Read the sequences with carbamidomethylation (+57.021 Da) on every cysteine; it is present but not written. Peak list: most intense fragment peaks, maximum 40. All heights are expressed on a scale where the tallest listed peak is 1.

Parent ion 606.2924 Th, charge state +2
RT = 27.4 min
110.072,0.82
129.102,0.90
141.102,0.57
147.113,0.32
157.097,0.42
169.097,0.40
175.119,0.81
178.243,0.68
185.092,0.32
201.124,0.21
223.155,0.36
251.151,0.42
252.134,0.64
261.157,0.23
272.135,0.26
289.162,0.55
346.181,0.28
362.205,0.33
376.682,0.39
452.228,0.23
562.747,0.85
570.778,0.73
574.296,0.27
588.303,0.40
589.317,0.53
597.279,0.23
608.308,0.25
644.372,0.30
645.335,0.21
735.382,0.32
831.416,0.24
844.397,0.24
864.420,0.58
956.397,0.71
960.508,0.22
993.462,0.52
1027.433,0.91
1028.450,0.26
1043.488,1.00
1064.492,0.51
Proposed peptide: APPDWAGANGQK
Reliability: firm
Alternatives: n/a
Modified residues: none | Calculated monoisotopic mass: 1210.5731 Da | Intensity explained: 26% | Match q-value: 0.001 | Specificity: one end was not made by the enzyme
Labelled peaks: 1043.49 y10 | 129.10 y1-H2O | 570.78 y11^2 | 141.10 a2 | 169.10 b2 | 147.11 y1 | 574.30 y6 | 831.42 y8 | 597.28 parent-H2O^2 | 645.34 y7

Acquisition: The sample was sourced from Moorella thermoacetica ATCC 39073. Experimental condition: strain: ATCC 39073. Enzyme used for proteolysis: trypsin. For these measurements the instrument was Orbitrap Fusion Lumos and fragmentation was done by HCD.